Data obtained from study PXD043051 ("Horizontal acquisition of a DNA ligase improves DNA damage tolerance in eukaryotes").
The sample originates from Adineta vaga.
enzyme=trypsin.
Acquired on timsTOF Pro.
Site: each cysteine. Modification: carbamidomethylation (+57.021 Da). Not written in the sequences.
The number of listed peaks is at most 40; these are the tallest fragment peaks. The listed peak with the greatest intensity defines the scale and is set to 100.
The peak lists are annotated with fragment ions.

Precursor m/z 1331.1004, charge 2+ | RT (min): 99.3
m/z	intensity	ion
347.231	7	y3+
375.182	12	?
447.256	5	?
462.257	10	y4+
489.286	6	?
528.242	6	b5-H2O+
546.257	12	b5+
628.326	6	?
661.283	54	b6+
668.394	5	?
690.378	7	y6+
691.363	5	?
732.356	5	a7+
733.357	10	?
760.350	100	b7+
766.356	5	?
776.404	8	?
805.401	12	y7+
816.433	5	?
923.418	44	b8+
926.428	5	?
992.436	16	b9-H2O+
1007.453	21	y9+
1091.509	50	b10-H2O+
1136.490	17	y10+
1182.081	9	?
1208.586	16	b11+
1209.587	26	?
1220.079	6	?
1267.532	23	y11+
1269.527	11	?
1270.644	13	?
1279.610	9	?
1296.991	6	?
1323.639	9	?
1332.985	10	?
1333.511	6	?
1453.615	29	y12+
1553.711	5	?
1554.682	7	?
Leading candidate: [Gln->pyro-Glu]-QTYLGDVYSVVWMEDSDVEDLSK, 0.99
Modifications: cyclisation to pyroglutamate on the N-terminus; Chemical formula: C118H173N25O43S; Precursor mass error: +0.9 ppm; Explained intensity: 69%; Bond coverage: 12 of 22; Precursor neutral mass: 2660.186 Da; Order not fixed by the main ion series: Q1-G5, S9-V11, D15-S16, V18-E19, L21-K23